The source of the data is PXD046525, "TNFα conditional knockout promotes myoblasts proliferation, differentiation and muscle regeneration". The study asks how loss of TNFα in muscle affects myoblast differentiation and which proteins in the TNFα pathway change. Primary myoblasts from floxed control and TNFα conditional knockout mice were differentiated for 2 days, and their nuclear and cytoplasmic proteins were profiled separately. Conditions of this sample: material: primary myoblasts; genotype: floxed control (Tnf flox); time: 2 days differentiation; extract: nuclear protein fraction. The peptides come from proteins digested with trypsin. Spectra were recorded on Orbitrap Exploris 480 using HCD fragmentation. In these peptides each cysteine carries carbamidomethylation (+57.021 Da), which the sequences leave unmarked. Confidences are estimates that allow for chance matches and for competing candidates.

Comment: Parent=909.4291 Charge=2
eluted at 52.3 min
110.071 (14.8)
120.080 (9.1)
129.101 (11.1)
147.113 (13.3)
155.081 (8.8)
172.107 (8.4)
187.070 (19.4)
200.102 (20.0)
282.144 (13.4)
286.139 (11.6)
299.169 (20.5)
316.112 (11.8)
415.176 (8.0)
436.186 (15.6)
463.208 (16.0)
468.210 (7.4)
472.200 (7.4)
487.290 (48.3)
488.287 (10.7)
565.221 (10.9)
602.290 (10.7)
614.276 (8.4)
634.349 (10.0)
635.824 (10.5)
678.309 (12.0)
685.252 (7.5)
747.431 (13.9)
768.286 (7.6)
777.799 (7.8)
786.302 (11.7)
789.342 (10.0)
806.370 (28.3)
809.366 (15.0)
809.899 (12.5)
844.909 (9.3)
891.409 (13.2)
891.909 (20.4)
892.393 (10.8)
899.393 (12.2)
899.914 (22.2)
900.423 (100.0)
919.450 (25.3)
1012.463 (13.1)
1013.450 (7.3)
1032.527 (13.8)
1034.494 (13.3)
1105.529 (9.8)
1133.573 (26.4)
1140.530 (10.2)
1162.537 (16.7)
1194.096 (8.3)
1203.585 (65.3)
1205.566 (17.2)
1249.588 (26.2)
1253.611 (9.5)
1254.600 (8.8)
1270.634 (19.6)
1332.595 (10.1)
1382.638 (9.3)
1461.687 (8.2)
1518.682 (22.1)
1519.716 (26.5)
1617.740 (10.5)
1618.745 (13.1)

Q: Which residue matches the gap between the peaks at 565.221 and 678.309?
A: A difference of 113.088 is observed; it matches leucine or isoleucine (L/I), residue mass 113.084.

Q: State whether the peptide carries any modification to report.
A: No, nothing to report.

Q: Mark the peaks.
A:
147.113 y(1)
436.186 y(3)
565.221 y(4)
678.309 y(5)
806.370 y(6)
919.450 y(7)
1032.527 y(8)
1133.573 y(9)
1270.634 y(10)
635.824 y(10)++
1617.740 y(13)
809.366 y(13)++
844.909 y(14)++
685.252 b(6)
786.302 b(7)
899.393 b(8)
1012.463 b(9)
1140.530 b(10)
1253.611 b(11)
1382.638 b(12)
129.101 y(1)-H2O
789.342 y(6)-NH3
768.286 b(7)-H2O
900.423 parent-H2O++
110.071 immonium H
1618.745 y(13) isotope

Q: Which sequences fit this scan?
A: EASEMHTLLQLECEK
Certainty: very high, 99%

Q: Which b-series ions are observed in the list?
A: b6, b7, b8, b9, b10, b11 and b12.

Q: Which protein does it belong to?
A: Kinectin (Ktn1, Q61595), residues 1100 to 1114 (shared; other genes: 1).

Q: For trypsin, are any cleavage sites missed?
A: Zero.

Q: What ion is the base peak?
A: The identity of the m/z 900.423 peak is parent-H2O++: the whole peptide after loss of water.